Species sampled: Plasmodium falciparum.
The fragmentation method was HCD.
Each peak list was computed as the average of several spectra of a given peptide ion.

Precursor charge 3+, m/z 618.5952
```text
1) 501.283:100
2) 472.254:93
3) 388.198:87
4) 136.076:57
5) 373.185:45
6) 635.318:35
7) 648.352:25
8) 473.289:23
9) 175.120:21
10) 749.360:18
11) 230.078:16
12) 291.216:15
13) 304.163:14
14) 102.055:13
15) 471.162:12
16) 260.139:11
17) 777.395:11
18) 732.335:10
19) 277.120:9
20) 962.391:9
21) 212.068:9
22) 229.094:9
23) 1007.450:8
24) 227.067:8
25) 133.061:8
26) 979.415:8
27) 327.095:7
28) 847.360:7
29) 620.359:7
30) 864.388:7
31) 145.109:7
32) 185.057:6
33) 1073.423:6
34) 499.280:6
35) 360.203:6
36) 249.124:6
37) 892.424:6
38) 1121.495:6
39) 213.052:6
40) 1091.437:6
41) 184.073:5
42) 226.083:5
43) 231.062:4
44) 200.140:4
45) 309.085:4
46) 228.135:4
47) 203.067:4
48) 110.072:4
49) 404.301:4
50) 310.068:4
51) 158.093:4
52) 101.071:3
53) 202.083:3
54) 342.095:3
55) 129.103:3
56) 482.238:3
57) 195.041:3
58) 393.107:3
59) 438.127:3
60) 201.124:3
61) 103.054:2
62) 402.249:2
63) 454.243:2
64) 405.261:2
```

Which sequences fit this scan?
[iTRAQ4plex]-DQIFEDDNYVS[Phospho]ER
Match confidence: secure, 99%
Competing matches: nothing close

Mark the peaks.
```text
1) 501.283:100 b3
2) 472.254:93 y4-H3PO4
3) 388.198:87 b2
4) 136.076:57 Imm-Y
5) 373.185:45 y3-H3PO4
6) 635.318:35 y5-H3PO4
7) 648.352:25 b4
8) 473.289:23 a3
9) 175.120:21 y1
10) 749.360:18 y6-H3PO4
11) 230.078:16 internal DN
12) 291.216:15 ?
13) 304.163:14 y2
14) 102.055:13 Imm-E
15) 471.162:12 y3
16) 260.139:11 b1
17) 777.395:11 b5
18) 732.335:10 ?
19) 277.120:9 internal FE
20) 962.391:9 ?
21) 212.068:9 ?
22) 229.094:9 ?
23) 1007.450:8 b7
24) 227.067:8 ?
25) 133.061:8 ?
26) 979.415:8 y8-H3PO4
27) 327.095:7 ?
28) 847.360:7 ?
29) 620.359:7 a4
30) 864.388:7 y7-H3PO4
31) 145.109:7 whole tag
32) 185.057:6 ?
33) 1073.423:6 ?
34) 499.280:6 ?
35) 360.203:6 a2
36) 249.124:6 internal FE-CO
37) 892.424:6 b6
38) 1121.495:6 b8
39) 213.052:6 ?
40) 1091.437:6 ?
41) 184.073:5 ?
42) 226.083:5 ?
43) 231.062:4 internal DD
44) 200.140:4 ?
45) 309.085:4 ?
46) 228.135:4 ?
47) 203.067:4 internal DD-CO
48) 110.072:4 ?
49) 404.301:4 ?
50) 310.068:4 ?
51) 158.093:4 y1-NH3
52) 101.071:3 Imm-Q
53) 202.083:3 internal DN-CO
54) 342.095:3 ?
55) 129.103:3 ?
56) 482.238:3 ?
57) 195.041:3 ?
58) 393.107:3 ?
59) 438.127:3 ?
60) 201.124:3 ?
61) 103.054:2 ?
62) 402.249:2 ?
63) 454.243:2 ?
64) 405.261:2 ?
```

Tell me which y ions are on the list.
y1, y2 and y3.

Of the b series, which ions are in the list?
b1, b2, b3, b4, b5, b6, b7 and b8.

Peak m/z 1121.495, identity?
The peak at m/z 1121.495 is b8: the first 8 residues (DQIFEDDN), charge 1+.